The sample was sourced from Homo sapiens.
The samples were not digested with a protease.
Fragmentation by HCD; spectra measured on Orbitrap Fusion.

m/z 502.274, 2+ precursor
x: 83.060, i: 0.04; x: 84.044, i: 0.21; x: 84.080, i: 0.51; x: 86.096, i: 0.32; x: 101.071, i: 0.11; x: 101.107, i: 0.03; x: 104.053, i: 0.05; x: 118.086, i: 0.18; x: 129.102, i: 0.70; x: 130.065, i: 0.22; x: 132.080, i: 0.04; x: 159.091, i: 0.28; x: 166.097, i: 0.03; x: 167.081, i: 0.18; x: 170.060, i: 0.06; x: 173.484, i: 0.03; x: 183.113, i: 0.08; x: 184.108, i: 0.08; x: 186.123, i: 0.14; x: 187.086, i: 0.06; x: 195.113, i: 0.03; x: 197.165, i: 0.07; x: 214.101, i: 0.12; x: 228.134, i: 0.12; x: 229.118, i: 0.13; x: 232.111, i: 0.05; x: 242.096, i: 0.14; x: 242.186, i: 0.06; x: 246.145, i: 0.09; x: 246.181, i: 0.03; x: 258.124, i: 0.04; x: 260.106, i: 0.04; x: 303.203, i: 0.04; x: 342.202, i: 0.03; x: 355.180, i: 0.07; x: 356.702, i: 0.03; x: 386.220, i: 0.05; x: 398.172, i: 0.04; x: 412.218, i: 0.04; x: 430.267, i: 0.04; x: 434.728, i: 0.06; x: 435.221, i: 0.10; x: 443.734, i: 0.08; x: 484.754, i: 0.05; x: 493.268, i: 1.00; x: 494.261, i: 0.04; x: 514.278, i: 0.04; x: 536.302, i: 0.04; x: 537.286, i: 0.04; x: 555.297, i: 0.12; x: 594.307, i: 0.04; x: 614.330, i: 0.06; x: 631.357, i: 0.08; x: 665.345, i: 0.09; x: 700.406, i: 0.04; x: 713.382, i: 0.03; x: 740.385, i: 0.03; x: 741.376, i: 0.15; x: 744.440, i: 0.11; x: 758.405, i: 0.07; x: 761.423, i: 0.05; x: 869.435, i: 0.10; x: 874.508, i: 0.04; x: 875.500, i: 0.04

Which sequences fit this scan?
QMIKAWQV (prob. 95%)

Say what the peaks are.
mz,ion
84.044,Q-17 immonium
84.080,K-17 immonium
86.096,L/I immonium
101.071,a1
101.107,K immonium
104.053,M immonium
118.086,y1
159.091,W immonium
228.134,y2-18
229.118,y2-17
232.111,a2
242.096,b2-18
246.145,y2
258.124,int(AW)
260.106,b2
355.180,b3-18
386.220,int(KAW)
434.728,b7-18^2
435.221,b7-17^2
443.734,b7^2
493.268,p-18^2
514.278,int(KAWQ)
555.297,b5-17
614.330,y5-17
631.357,y5
740.385,b6-18
741.376,b6-17
744.440,y6
758.405,b6
869.435,b7-17
Probable co-eluting peptide: KLLDMVGKV (2+, m/z 501.80): b2 242.186, y2 246.181, y3 303.203, b6 700.406, y7 761.423, y8 874.508